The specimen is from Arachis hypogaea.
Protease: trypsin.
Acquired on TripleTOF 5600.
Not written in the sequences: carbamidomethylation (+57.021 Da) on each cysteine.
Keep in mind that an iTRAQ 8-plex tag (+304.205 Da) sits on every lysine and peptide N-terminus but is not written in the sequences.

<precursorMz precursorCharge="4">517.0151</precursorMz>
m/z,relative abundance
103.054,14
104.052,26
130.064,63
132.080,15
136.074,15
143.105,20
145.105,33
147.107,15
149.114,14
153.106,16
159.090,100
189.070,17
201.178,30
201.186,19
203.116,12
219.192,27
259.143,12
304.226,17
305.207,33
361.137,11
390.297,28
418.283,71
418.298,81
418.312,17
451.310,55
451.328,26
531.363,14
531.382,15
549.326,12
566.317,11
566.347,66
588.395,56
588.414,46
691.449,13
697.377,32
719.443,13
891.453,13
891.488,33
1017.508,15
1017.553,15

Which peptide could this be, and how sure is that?
1) LLGMGDWSGFMDK: 99%

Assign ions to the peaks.
* 159.09 = W immonium
* 418.30 = b(1)
* 566.35 = y(2)
* 588.40 = b(3)
* 451.31 = y(1)
* 891.49 = b(6)
* 305.21 = intact tag
* 697.38 = y(3)
* 390.30 = a(1)
* 104.05 = M immonium
* 189.07 = GM internal
* 531.38 = b(2)
* 691.45 = a(4)
* 719.44 = b(4)
* 549.33 = y(2)-NH3

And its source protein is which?
Signal recognition particle 54 kDa protein (Ahy_B05g074560, A0A444YZJ2), residues 294 to 306.